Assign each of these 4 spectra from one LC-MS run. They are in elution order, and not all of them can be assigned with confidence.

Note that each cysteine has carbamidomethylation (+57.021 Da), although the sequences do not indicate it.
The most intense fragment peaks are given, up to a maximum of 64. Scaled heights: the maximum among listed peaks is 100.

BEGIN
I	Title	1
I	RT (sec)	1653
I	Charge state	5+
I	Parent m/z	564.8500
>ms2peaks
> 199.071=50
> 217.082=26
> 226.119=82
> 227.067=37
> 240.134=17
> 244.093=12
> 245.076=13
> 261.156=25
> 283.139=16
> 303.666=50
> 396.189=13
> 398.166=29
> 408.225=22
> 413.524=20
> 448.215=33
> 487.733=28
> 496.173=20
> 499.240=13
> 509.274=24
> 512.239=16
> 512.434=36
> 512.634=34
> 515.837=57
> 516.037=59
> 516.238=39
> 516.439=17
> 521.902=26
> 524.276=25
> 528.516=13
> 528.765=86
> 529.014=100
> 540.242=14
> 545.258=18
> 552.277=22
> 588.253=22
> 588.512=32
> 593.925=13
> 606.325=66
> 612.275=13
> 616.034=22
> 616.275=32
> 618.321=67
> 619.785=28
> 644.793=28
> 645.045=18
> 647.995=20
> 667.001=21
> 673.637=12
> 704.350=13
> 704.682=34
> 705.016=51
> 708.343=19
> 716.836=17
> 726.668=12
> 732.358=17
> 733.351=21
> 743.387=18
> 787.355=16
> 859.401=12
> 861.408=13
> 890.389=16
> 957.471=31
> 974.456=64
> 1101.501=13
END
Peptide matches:
- EDPQGDAAQKTDTSHHDQDHPTFNK as its M+1 isotope (tentative, 45%)
- EDPQGDAAQ(deam)KTDTSHHDQDHPTFNK (speculative, 25%)
- EDPQ(deam)GDAAQKTDTSHHDQDHPTFNK (speculative, 20%)
Annotated peaks for the leading candidate: 217.082 = a2, 227.067 = b2-H2O, 244.093 = int(GDA), 245.076 = b2, 261.156 = y2, 283.139 = int(PQG), 303.666 = y5++, 398.166 = int(DPQG), 408.225 = y3, 413.524 = y10+++, 509.274 = y4, 515.837 = y23^5, 516.037 = y23^5 iso1, 516.238 = y23^5 iso2, 516.439 = y23^5 iso3, 521.902 = y13+++, 540.242 = int(PQGDAA), 593.925 = y15+++, 606.325 = y5, 619.785 = y10++, 726.668 = y19+++, 743.387 = y6, 890.389 = y15++, 1101.501 = y9

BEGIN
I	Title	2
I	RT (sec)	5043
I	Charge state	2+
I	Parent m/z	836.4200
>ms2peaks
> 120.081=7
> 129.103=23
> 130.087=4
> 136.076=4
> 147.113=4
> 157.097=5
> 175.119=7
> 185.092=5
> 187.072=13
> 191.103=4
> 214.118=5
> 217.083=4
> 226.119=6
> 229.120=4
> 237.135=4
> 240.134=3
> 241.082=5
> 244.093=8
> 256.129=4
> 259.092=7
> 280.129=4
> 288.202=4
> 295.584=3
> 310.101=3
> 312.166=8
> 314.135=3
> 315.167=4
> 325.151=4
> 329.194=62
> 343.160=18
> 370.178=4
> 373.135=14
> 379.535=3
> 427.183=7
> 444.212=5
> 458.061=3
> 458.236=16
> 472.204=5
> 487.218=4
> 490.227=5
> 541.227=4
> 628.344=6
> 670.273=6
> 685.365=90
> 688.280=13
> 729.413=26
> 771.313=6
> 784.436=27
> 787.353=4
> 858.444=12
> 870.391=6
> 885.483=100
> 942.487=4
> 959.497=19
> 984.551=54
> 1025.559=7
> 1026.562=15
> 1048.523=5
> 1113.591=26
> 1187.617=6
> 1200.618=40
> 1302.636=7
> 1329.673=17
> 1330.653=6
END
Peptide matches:
- VGGEESEVTVGGLEPGR (good, 90%)
PTMs: none
Explained intensity: 75%
Bonds covered: 13 of 16
Annotated peaks: 129.103 = a2, 157.097 = b2, 175.119 = y1, 187.072 = int(GE), 214.118 = b3, 217.083 = int(ES), 229.120 = int(EV), 241.082 = int(EE-H2O), 244.093 = int(GGE), 259.092 = int(EE), 312.166 = y3-NH3, 315.167 = a4, 325.151 = b4-H2O, 329.194 = y3, 343.160 = b4, 373.135 = int(GGEE), 444.212 = a5, 458.236 = y4, 472.204 = b5, 541.227 = b6-H2O, 628.344 = y6, 670.273 = b7-H2O, 685.365 = y7, 688.280 = b7, 784.436 = y8, 787.353 = b8, 870.391 = b9-H2O, 885.483 = y9, 984.551 = y10, 1113.591 = y11, 1200.618 = y12, 1329.673 = y13

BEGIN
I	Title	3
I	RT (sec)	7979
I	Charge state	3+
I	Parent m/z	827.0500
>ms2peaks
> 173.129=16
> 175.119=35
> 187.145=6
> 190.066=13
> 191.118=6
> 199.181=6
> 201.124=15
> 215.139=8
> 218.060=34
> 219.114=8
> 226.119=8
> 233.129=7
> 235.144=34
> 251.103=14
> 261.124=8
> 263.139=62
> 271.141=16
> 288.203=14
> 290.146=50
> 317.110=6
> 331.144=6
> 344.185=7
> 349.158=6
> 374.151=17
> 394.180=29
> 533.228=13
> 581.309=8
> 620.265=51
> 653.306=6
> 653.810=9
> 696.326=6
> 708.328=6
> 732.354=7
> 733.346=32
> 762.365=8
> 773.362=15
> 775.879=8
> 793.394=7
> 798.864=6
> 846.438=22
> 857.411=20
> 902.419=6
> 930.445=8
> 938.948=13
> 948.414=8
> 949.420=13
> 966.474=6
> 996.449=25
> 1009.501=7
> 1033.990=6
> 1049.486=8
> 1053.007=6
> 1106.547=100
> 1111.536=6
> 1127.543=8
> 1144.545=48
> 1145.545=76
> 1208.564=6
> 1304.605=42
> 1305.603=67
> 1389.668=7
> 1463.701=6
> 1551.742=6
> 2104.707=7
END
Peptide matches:
- VNCIDYYSGGDKPYLISGADDR as its M+1 isotope (good, 90%)
PTMs: only the fixed ones
Explained intensity: 37%
Bonds covered: 14 of 21
Annotated peaks: 175.119 = y1, 290.146 = y2, 317.110 = int(SGGD), 374.151 = b3, 533.228 = y5, 620.265 = y6, 732.354 = y14++, 733.346 = y7, 775.879 = y15++, 846.438 = y8, 857.411 = y16++, 938.948 = y17++, 996.449 = y18++, 1009.501 = y9, 1053.007 = y19++, 1106.547 = y10, 1389.668 = y13-NH3, 1463.701 = y14

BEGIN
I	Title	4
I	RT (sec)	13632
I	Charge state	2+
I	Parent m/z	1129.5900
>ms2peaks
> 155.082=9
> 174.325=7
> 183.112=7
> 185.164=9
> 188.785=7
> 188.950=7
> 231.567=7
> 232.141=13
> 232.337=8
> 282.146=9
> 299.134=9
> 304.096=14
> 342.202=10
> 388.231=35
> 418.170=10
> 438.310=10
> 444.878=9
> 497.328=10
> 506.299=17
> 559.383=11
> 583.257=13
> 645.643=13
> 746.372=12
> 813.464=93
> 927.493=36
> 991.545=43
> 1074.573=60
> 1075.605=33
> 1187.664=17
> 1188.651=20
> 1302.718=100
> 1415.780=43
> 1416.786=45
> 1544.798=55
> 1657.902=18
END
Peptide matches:
- GPPSNFLEIDIFNPQTVGVGR as its M+1 isotope (good, 90%)
PTMs: none
Explained intensity: 57%
Bonds covered: 10 of 20
Annotated peaks: 155.082 = b2, 232.141 = y2, 282.146 = int(PPS), 299.134 = int(PSN), 342.202 = int(IDI), 388.231 = y4, 583.257 = b6-NH3, 813.464 = y8, 927.493 = y9, 1074.573 = y10, 1187.664 = y11, 1415.780 = y13, 1416.786 = y13 iso1, 1544.798 = y14, 1657.902 = y15

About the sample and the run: The sample was sourced from Homo sapiens. Conditions of this sample: material: colon mucosa biopsy (sigmoid); clinical group: healthy control; method: nanoLC C18, Q Exactive Plus, positive DDA, label-free. Method used for fragmentation: HCD.